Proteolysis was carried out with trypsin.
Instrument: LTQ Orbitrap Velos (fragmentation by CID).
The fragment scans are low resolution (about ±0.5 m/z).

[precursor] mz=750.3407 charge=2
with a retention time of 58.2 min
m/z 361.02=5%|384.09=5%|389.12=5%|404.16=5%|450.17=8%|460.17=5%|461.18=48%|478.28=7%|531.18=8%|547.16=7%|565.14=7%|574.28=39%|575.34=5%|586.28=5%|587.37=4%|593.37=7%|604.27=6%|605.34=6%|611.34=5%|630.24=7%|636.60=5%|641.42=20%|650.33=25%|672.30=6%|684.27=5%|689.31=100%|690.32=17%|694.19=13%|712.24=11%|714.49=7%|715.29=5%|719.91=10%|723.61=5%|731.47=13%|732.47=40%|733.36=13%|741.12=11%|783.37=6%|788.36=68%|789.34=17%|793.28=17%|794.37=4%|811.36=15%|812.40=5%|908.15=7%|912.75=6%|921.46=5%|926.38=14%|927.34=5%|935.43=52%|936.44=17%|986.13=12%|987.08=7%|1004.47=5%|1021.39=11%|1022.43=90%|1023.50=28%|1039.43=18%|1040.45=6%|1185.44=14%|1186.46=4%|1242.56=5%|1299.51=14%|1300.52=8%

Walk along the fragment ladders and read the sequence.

The precursor m/z of 750.3407 at charge 2+ translates to a neutral mass of 1498.667 Da.

In the y series, reading runs from the C-terminus and begins at water plus a proton (19.018):
y(n) 404.16: +385.14 = a gap, left open
y(n) 461.18: +57.02 = G
y(n) 574.28: +113.10 = L/I
y(n) 689.31: +115.03 = D
y(n) 788.36: +99.05 = V
y(n) 935.43: +147.07 = F
y(n) 1022.43: +87.00 = S
y(n) 1185.44: +163.01 = Y
y(n) 1242.56: +57.12 = G
y(n) 1299.51: +56.95 = G
Subtracting the last y ion from MH+: 200.16 = possibly A + E, or C + P, or L/I + S, or T + V (order not shown)

The b series goes from the N-terminus, and its starting value is a proton (1.007):
b(n) 478.28: +477.27 = a gap, left open
b(n) 565.14: +86.86 = S
b(n) 712.24: +147.10 = F
b(n) 811.36: +99.12 = V
b(n) 926.38: +115.02 = D
b(n) 1039.43: +113.05 = L/I

Sequence with mass gaps: [200.16 Da]GGYSFVDLG[385.14 Da]. Leu and Ile weigh the same, so both are written L.

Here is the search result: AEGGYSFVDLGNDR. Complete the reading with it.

The gap of 200.16 is AE, calculated 200.080.
The gap of 385.14 is NDR, calculated 385.171.
Peptide mass: 1498.669 Da (calculated).

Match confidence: confident, 99%
Peak assignments: 404.16 y3+; 450.17 a5+; 460.17 b5-H2O+; 461.18 y4+; 478.28 b5+; 547.16 b6-H2O+; 565.14 b6+; 574.28 y5+; 575.34 y5+ isotope; 593.37 y10++; 641.42 y12-H2O++; 650.33 y12++; 672.30 y6-NH3+; 684.27 a7+; 689.31 y6+; 690.32 y6+ isotope; 694.19 b7-H2O+; 712.24 b7+; 741.12 precursor-H2O++; 783.37 a8+; 788.36 y7+; 789.34 y7+ isotope; 793.28 b8-H2O+; 794.37 b8-H2O+ isotope; 811.36 b8+; 812.40 b8+ isotope; 926.38 b9+; 927.34 b9+ isotope; 935.43 y8+; 936.44 y8+ isotope; 1004.47 y9-H2O+; 1021.39 b10-H2O+; 1022.43 y9+; 1023.50 y9+ isotope; 1039.43 b10+; 1040.45 b10+ isotope; 1185.44 y10+; 1186.46 y10+ isotope; 1242.56 y11+; 1299.51 y12+; 1300.52 y12+ isotope